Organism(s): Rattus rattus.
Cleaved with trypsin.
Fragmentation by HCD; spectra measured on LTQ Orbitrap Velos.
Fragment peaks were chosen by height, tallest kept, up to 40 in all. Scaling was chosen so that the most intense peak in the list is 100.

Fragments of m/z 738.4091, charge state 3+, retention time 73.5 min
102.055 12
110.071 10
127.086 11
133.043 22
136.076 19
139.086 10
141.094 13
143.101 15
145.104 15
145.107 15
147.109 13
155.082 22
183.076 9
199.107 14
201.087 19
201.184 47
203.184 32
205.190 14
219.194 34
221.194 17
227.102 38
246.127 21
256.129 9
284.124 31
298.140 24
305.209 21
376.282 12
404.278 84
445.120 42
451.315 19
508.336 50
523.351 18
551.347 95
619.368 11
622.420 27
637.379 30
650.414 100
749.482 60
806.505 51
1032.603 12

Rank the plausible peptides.
(itraq8)-VFVVGPEAEAC(cam)LEGK(itraq8)
Estimated confidence: near certain, 99%

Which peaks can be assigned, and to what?
102.055 → imm(E)
127.086 → int GP-CO
133.043 → imm(C(cam))
155.082 → int GP
183.076 → int EA-H2O
199.107 → int PE-CO
201.087 → int EA
227.102 → int PE
284.124 → int GPE
298.140 → int PEA
305.209 → whole tag
376.282 → a1
404.278 → b1
451.315 → y1
508.336 → y2
523.351 → a2
551.347 → b2
619.368 → y3-H2O
622.420 → a3
637.379 → y3
650.414 → b3
749.482 → b4
806.505 → b5
1032.603 → b7